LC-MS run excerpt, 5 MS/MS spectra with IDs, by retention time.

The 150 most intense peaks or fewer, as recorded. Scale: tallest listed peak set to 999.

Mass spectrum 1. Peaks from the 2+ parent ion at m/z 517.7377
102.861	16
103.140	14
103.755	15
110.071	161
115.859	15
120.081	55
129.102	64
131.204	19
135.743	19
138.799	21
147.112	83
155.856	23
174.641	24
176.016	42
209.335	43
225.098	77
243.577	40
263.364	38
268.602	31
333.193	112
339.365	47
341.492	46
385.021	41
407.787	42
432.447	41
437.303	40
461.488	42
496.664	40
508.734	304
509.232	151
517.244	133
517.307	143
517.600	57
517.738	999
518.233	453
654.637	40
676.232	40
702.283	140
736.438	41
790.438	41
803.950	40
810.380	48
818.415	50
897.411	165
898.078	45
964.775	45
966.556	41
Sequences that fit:
1. HSAYNEWK (prob. 0.95)
Mass error: -0.9 ppm
Share of listed intensity explained: 54%
Order taken from the database: A3-E6
Ions assigned: [(110.07, "imm. H"), (129.10, "y1-18"), (147.11, "y1"), (225.10, "b2"), (333.19, "y2"), (508.73, "precursor-18^2"), (509.23, "precursor-18^2+i"), (517.74, "precursor^2"), (702.28, "b6"), (810.38, "y6"), (897.41, "y7")]

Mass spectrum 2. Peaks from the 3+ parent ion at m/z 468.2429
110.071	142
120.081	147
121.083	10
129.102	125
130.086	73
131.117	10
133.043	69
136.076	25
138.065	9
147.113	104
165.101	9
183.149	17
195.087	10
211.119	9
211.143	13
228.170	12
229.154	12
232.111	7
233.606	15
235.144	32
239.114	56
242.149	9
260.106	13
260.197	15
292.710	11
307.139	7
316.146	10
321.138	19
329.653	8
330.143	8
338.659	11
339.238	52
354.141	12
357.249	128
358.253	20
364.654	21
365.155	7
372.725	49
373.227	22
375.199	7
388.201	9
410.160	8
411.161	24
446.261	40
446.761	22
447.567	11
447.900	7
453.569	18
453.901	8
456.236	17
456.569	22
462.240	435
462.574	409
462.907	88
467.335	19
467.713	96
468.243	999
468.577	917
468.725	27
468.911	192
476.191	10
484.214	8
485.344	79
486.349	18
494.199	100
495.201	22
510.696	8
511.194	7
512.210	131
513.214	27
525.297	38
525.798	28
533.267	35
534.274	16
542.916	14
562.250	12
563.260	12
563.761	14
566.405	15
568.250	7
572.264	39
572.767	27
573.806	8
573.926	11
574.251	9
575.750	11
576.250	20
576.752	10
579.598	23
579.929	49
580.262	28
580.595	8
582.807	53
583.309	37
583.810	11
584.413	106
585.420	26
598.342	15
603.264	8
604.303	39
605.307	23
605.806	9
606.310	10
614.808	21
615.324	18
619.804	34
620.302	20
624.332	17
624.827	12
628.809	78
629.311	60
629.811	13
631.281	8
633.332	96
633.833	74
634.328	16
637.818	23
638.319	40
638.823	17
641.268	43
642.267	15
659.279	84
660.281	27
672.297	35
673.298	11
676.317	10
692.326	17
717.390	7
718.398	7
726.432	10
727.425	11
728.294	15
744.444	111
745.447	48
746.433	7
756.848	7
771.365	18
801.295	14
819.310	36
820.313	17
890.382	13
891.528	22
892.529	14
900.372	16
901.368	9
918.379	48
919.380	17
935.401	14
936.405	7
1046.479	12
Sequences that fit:
1. HTDGTFC(cam)VKPLK (prob. 0.99)
Mass error: -0.4 ppm
Share of listed intensity explained: 84%
Order taken from the database: none
Ions assigned: [(110.07, "imm. H"), (120.08, "imm. F"), (121.08, "imm. F+i"), (129.10, "y1-18"), (130.09, "y1-17"), (133.04, "imm. C(cam)"), (147.11, "y1"), (183.15, "int. PL-28"), (211.12, "a2"), (211.14, "int. PL"), (228.17, "int. VK"), (232.11, "int. C(cam)V-28"), (239.11, "b2"), (260.11, "int. C(cam)V"), (260.20, "y2"), (292.71, "y5^2"), (321.14, "b6-18^2"), (330.14, "b6^2"), (339.24, "y3-18"), (354.14, "b3"), (357.25, "y3"), (358.25, "y3+i"), (372.73, "y6^2"), (373.23, "y6^2+i"), (388.20, "int. C(cam)VK"), (410.16, "b7^2"), (411.16, "b4"), (446.26, "y7^2"), (446.76, "y7^2+i"), (462.24, "precursor-18^3"), (462.57, "precursor-18^3+i"), (462.91, "precursor-18^3+2i"), (467.34, "y4-18"), (468.24, "precursor^3"), (468.58, "precursor^3+i"), (468.91, "precursor^3+2i"), (484.21, "a5"), (485.34, "y4"), (486.35, "y4+i"), (494.20, "b5-18"), (495.20, "b5-18+i"), (512.21, "b5"), (513.21, "b5+i"), (525.30, "y9^2"), (525.80, "y9^2+i"), (563.26, "b10-18^2"), (563.76, "b10-18^2+i"), (572.26, "b10^2"), (572.77, "b10^2+i"), (573.81, "y10-18^2"), (582.81, "y10^2"), (583.31, "y10^2+i"), (583.81, "y10^2+2i"), (584.41, "y5"), (585.42, "y5+i"), (619.80, "b11-18^2"), (620.30, "b11-18^2+i"), (624.33, "y11-18^2"), (628.81, "b11^2"), (629.31, "b11^2+i"), (629.81, "b11^2+2i"), (631.28, "a6"), (633.33, "y11^2"), (633.83, "y11^2+i"), (641.27, "b6-18"), (642.27, "b6-18+i"), (659.28, "b6"), (660.28, "b6+i"), (744.44, "y6"), (745.45, "y6+i"), (801.30, "b7-18"), (819.31, "b7"), (820.31, "b7+i"), (890.38, "a8"), (900.37, "b8-18"), (901.37, "b8-18+i"), (918.38, "b8"), (919.38, "b8+i"), (1046.48, "b9")]

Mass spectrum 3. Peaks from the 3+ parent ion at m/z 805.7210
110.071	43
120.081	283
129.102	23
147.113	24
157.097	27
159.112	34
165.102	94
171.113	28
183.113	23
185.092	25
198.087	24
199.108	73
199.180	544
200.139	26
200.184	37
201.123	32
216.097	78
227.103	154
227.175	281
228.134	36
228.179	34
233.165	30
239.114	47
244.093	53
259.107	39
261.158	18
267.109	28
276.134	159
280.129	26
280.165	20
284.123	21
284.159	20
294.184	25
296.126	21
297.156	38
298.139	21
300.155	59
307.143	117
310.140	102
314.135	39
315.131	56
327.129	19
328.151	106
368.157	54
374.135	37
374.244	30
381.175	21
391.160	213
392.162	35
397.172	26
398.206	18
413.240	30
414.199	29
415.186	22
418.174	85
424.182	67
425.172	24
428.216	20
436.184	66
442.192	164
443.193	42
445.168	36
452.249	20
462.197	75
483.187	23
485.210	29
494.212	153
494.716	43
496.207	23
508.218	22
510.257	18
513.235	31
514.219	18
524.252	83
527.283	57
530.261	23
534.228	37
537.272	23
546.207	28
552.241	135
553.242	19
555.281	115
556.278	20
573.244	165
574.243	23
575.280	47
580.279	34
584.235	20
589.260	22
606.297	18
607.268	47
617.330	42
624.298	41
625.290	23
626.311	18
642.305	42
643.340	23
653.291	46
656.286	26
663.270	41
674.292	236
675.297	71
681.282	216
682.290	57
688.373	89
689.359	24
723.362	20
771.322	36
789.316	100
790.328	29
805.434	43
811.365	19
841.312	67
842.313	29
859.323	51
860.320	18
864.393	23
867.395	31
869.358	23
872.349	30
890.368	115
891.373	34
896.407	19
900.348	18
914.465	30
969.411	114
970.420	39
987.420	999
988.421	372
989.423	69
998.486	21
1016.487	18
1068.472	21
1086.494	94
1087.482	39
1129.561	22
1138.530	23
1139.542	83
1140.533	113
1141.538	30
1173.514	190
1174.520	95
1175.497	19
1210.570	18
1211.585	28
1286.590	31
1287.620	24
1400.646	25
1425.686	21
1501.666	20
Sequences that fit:
1. LIFQDAPETNISVPTDTHEC(cam)K (prob. 0.99)
Mass error: -0.5 ppm
Share of listed intensity explained: 74%
Order taken from the database: Q4-D5, P7-E8
Ions assigned: [(110.07, "imm. H"), (120.08, "imm. F"), (129.10, "y1-18"), (147.11, "y1"), (171.11, "int. PT-28"), (183.11, "int. IS-18"), (198.09, "int. TN-18"), (199.11, "int. PT"), (199.18, "a2"), (200.14, "int. NI-28"), (200.18, "a2+i"), (201.12, "int. IS"), (216.10, "int. TN"), (227.10, "int. PE"), (227.18, "b2"), (228.13, "int. NI"), (228.18, "b2+i"), (233.17, "int. IF-28"), (239.11, "int. TH"), (244.09, "int. QD"), (261.16, "int. IF"), (267.11, "int. HE"), (276.13, "int. FQ"), (280.13, "int. APE-18"), (284.12, "int. DAP"), (284.16, "int. SVP"), (296.13, "int. PTD-18"), (298.14, "int. APE"), (307.14, "y2"), (310.14, "int. PET-18"), (314.14, "int. PTD"), (315.13, "int. QDA"), (328.15, "int. PET"), (368.16, "int. THE"), (374.24, "b3"), (391.16, "int. FQD"), (392.16, "int. FQD+i"), (418.17, "y3-18"), (436.18, "y3"), (442.19, "int. PETN"), (443.19, "int. PETN+i"), (462.20, "int. FQDA"), (485.21, "y8-18^2"), (494.21, "y8^2"), (494.72, "y8^2+i"), (552.24, "int. PTDTH"), (553.24, "int. PTDTH+i"), (573.24, "y4"), (574.24, "y4+i"), (617.33, "b5"), (642.31, "int. PETNIS"), (656.29, "y5-18"), (674.29, "y5"), (675.30, "y5+i"), (681.28, "int. PTDTHE"), (682.29, "int. PTDTHE+i"), (688.37, "b6"), (789.32, "y6"), (864.39, "y15^2"), (872.35, "y7-18"), (890.37, "y7"), (891.37, "y7+i"), (914.47, "b8"), (969.41, "y8-18"), (970.42, "y8-18+i"), (987.42, "y8"), (988.42, "y8+i"), (989.42, "y8+2i"), (998.49, "b9-17"), (1068.47, "y9-18"), (1086.49, "y9"), (1129.56, "b10"), (1173.51, "y10"), (1174.52, "y10+i"), (1286.59, "y11"), (1400.65, "y12")]

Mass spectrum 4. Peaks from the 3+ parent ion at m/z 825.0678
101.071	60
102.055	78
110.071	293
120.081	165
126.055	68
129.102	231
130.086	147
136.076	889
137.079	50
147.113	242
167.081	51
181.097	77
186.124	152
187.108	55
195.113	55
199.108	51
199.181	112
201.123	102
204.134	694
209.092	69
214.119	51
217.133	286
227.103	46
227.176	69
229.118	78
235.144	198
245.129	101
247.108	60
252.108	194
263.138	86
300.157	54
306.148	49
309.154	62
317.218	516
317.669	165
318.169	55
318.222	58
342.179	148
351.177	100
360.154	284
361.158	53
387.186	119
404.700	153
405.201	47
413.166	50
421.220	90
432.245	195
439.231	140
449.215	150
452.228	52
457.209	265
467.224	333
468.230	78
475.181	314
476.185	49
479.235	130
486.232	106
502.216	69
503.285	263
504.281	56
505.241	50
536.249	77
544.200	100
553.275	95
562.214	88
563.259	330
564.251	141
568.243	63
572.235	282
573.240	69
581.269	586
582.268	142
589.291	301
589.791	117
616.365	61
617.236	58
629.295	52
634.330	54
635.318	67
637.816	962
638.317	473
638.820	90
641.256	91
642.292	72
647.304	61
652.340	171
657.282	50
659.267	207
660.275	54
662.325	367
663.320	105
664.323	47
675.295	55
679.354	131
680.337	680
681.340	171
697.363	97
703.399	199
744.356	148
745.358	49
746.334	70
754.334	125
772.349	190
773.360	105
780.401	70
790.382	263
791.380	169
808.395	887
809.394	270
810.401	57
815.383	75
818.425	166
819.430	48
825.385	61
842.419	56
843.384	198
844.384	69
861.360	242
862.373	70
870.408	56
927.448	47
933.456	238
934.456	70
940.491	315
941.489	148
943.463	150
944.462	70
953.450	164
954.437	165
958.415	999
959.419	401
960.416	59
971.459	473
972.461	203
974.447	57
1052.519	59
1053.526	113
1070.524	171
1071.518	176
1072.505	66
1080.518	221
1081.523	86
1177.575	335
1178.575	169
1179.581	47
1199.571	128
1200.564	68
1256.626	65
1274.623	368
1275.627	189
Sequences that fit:
1. ESIHNVQYVEPPFDDSIADIGK (prob. 0.99)
Mass error: +0.3 ppm
Share of listed intensity explained: 75%
Order taken from the database: E1-H4
Ions assigned: [(101.07, "imm. Q"), (102.06, "a1"), (110.07, "imm. H"), (120.08, "imm. F"), (129.10, "y1-18"), (130.09, "y1-17"), (136.08, "imm. Y"), (137.08, "imm. Y+i"), (147.11, "y1"), (186.12, "y2-18"), (187.11, "y2-17"), (195.11, "int. PP"), (199.11, "int. EP-28"), (201.12, "int. SI"), (204.13, "y2"), (209.09, "int. EP-18"), (214.12, "int. NV"), (217.13, "int. PF-28"), (227.10, "int. EP"), (229.12, "int. VE"), (235.14, "int. YV-28"), (245.13, "int. PF"), (252.11, "int. HN"), (263.14, "int. YV"), (300.16, "int. IAD"), (317.22, "y3"), (318.22, "y3+i"), (342.18, "int. NVQ"), (351.18, "int. HNV"), (360.15, "int. PFD"), (361.16, "int. PFD+i"), (387.19, "int. DSIA"), (404.70, "b7^2"), (405.20, "b7^2+i"), (432.25, "y4"), (439.23, "a4"), (449.22, "b4-18"), (452.23, "int. SIHN"), (457.21, "int. PPFD"), (467.22, "b4"), (468.23, "b4+i"), (475.18, "int. PFDD"), (476.19, "int. PFDD+i"), (479.24, "int. HNVQ"), (486.23, "b8^2"), (503.29, "y5"), (505.24, "int. NVQY"), (553.28, "a5"), (562.21, "int. PFDDS"), (563.26, "b5-18"), (572.24, "int. PPFDD"), (573.24, "int. PPFDD+i"), (581.27, "b5"), (582.27, "b5+i"), (589.29, "y11^2"), (589.79, "y11^2+i"), (616.37, "y6"), (637.82, "y12^2"), (638.32, "y12^2+i"), (638.82, "y12^2+2i"), (652.34, "a6"), (659.27, "int. PPFDDS"), (660.28, "int. PPFDDS+i"), (662.33, "b6-18"), (675.30, "int. PFDDSI"), (680.34, "b6"), (681.34, "b6+i"), (703.40, "y7"), (780.40, "a7"), (790.38, "b7-18"), (791.38, "b7-18+i"), (808.40, "b7"), (809.39, "b7+i"), (810.40, "b7+2i"), (818.43, "y8"), (819.43, "y8+i"), (933.46, "y9"), (934.46, "y9+i"), (943.46, "a8"), (944.46, "a8+i"), (953.45, "b8-18"), (954.44, "b8-17"), (971.46, "b8"), (972.46, "b8+i"), (1052.52, "b9-18"), (1070.52, "b9"), (1080.52, "y10"), (1081.52, "y10+i"), (1177.58, "y11"), (1178.58, "y11+i"), (1179.58, "y11+2i"), (1199.57, "b10"), (1256.63, "y12-18"), (1274.62, "y12"), (1275.63, "y12+i")]

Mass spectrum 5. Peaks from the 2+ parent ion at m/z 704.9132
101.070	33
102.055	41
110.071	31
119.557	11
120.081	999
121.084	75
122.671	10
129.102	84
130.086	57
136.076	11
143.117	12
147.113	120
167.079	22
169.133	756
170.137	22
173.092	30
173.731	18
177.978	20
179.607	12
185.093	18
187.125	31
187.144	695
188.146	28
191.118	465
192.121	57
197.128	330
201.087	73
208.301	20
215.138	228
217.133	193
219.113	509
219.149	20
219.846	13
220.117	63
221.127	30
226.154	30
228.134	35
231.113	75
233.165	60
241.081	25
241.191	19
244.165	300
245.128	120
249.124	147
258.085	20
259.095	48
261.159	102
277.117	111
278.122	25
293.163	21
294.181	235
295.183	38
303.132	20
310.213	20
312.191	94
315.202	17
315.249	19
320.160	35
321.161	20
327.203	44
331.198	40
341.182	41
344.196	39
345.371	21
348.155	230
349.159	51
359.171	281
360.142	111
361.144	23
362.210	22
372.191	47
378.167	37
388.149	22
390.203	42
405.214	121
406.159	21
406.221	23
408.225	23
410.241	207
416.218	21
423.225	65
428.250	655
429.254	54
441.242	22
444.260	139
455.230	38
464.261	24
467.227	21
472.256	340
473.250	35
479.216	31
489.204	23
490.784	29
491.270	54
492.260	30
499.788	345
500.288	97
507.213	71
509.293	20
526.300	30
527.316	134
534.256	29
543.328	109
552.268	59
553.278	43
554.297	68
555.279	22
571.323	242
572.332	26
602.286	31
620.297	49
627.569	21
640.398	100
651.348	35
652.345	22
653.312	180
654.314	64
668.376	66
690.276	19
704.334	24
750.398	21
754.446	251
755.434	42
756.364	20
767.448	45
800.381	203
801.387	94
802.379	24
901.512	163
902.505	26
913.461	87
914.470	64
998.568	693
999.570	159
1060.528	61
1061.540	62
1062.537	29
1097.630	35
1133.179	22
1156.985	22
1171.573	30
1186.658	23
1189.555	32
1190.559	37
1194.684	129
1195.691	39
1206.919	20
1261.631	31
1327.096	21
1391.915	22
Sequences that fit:
1. TLPVPFNLVPSPK (prob. 0.99)
Mass error: -0.5 ppm
Share of listed intensity explained: 56%
Order taken from the database: T1-L2
Ions assigned: [(120.08, "imm. F"), (121.08, "imm. F+i"), (129.10, "y1-18"), (130.09, "y1-17"), (147.11, "y1"), (185.09, "int. PS"), (187.14, "a2"), (188.15, "a2+i"), (197.13, "b2-18"), (215.14, "b2"), (217.13, "int. PF-28"), (226.15, "y2-18"), (228.13, "int. NL"), (244.17, "y2"), (245.13, "int. PF"), (294.18, "b3-18"), (295.18, "b3-18+i"), (310.21, "int. LPV"), (312.19, "b3"), (327.20, "int. NLV"), (331.20, "y3"), (344.20, "int. VPF"), (359.17, "int. PFN"), (410.24, "y4-18"), (428.25, "y4"), (429.25, "y4+i"), (472.26, "int. PFNL"), (490.78, "y9-18^2"), (491.27, "y9-17^2"), (499.79, "y9^2"), (500.29, "y9^2+i"), (527.32, "y5"), (571.32, "int. PFNLV"), (572.33, "int. PFNLV+i"), (640.40, "y6"), (668.38, "int. PVPFNL"), (754.45, "y7"), (901.51, "y8"), (998.57, "y9"), (999.57, "y9+i"), (1097.63, "y10"), (1194.68, "y11"), (1195.69, "y11+i")]

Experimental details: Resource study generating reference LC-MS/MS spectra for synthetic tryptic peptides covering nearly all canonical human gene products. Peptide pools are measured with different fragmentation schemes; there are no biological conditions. Conditions of this sample: run type: standard. The spectra were recorded with HCD fragmentation. The sample consists of synthetic peptides.